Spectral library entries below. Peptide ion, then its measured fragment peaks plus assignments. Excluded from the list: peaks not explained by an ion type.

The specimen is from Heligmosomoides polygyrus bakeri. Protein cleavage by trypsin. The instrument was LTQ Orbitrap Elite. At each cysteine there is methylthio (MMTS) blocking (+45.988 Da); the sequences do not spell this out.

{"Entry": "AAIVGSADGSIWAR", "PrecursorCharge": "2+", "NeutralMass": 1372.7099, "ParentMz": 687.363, "masses": [143.0806,175.1185,246.1559,256.1652,327.2378,355.2299,545.3185,550.7786,559.7841,632.3539,689.3732,804.4001,875.4373,962.4689,1001.4778,1019.4895,1100.5442,1118.5580,1231.6395], "heights": [4,4,3,53,6,7,2,4,5,2,17,18,15,23,6,100,3,38,2], "annotation": ["b2","y1","y2","b3","a4","b4","y4","y11-H2O^2","y11^2","y5","y6","y7","y8","y9","y10-H2O","y10","y11-H2O","y11","y12"]}
Estimated probability: 0.99

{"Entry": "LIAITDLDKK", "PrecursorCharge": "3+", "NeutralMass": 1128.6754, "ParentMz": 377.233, "masses": [129.1015,147.1125,157.1330,185.1283,199.1803,215.1391,217.0835,227.1742,244.1294,252.1637,275.2079,286.1765,298.2119,351.1964,360.1992,390.2339,401.2047,407.7383,416.7433,443.2562,445.1939,452.2617,503.3201,508.8047,600.3344,618.3471,701.3816,719.3940,814.4660,832.4775,903.5161], "heights": [11,6,93,36,81,3,5,17,7,3,27,3,8,2,13,10,3,2,14,7,9,22,14,6,2,18,6,100,1,17,12], "annotation": ["y1-H2O","y1","internal IA-CO","internal IA","a2","internal IT","internal TD","b2","internal DK","y4^2","y2","internal AIT","b3","y6-H2O^2","y6^2","y3","internal AITD","y7-H2O^2","y7^2","y8-H2O^2","internal TDLD","y8^2","y4","y9^2","y5-H2O","y5","y6-H2O","y6","y7-H2O","y7","y8"]}
Estimated probability: 0.99

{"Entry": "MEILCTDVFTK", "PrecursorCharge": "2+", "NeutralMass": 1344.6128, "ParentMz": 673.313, "masses": [104.0518,147.1122,199.1802,227.1752,233.0949,248.1599,261.0895,316.1489,366.0789,374.1741,395.2288,465.1476,479.1636,487.2608,494.2972,609.3243,710.3723,841.3575,859.3685,954.4426,972.4523,1085.5359,1196.5698,1214.5782], "heights": [12,3,9,5,41,7,100,1,3,27,13,4,2,2,7,4,10,2,40,2,38,24,2,6], "annotation": ["M immonium","y1","internal IL-CO","internal IL","a2","y2","b2","internal TDV","internal CTD","b3","y3","internal CTDV","internal LCTD","b4","y4","y5","y6","y7-H2O","y7","y8-H2O","y8","y9","y10-H2O","y10"]}
Estimated probability: 0.99

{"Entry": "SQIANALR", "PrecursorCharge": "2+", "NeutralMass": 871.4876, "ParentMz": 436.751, "masses": [175.1186,188.1030,199.0712,216.0974,257.1245,271.1765,299.1708,312.1545,329.1807,359.2403,456.2571,473.2835,527.2947,544.3205,640.3790,657.4040,768.4369], "heights": [9,6,9,90,2,2,2,2,7,5,2,20,3,77,2,100,14], "annotation": ["y1","a2","b2-NH3","b2","internal ANA","y2-NH3","internal IAN","b3-NH3","b3","y3","y4-NH3","y4","y5-NH3","y5","y6-NH3","y6","y7-NH3"]}
Estimated probability: 0.99

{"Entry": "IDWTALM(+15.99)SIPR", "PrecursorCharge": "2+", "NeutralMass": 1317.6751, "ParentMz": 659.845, "masses": [159.0908,175.1181,201.1225,229.1173,272.1713,302.1136,472.2902,619.3242,732.4071,803.4434,904.4908], "heights": [100,24,25,30,76,12,24,39,56,89,80], "annotation": ["W immonium","y1","a2","b2","y2","internal DW","y4","y5","y6","y7","y8"]}
Estimated probability: 0.99